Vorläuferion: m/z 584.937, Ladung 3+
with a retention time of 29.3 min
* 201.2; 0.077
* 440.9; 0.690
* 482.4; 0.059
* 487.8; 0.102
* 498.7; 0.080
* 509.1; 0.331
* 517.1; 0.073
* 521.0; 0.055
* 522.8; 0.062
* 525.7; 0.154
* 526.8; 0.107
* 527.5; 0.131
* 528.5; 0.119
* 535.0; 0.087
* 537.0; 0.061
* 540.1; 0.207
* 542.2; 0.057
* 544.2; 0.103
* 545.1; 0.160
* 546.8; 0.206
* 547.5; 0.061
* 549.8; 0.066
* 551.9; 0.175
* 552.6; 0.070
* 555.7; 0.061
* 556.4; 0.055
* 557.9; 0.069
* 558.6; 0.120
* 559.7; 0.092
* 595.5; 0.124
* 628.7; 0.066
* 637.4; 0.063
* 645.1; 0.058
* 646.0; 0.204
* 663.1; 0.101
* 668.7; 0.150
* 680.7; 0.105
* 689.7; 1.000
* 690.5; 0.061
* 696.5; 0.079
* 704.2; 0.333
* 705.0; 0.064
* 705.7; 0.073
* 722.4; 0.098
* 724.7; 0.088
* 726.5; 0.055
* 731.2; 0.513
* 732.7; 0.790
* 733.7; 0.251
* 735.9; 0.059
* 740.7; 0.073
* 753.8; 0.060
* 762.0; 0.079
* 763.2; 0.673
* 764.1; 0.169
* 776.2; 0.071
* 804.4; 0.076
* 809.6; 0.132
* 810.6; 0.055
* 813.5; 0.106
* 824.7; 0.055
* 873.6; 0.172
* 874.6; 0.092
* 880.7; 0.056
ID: DLM(ox)STHGDTGRQYAGK
Probability: 99%
Formula: C71H113N23O27S; Calculated mass: 1751.7897 Da; Explained intensity: 36%; Backbone bonds with an ion: 9 of 15; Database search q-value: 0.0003; Measured neutral mass: 1751.789 Da
Peaks accounted for: {"201.2": "a2", "440.9": "y8²⁺", "487.8": "b9²⁺", "498.7": "y9²⁺", "509.1": "y14³⁺", "546.8": "y15³⁺", "595.5": "y11²⁺", "646.0": "y12²⁺", "689.7": "y13²⁺", "722.4": "y6", "763.2": "y14²⁺"}

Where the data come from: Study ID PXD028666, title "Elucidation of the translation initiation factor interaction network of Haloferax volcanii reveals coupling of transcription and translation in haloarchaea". Taxon: Haloferax volcanii. The sample: material: cytoplasmic extract, nickel affinity eluate; extract: His6-tag co-affinity isolation, tryptic digest. Protease for the digest: trypsin. Peptides were fragmented with CID and the spectra were recorded on LTQ Orbitrap Velos. The fragment scans are low resolution (about ±0.5 m/z).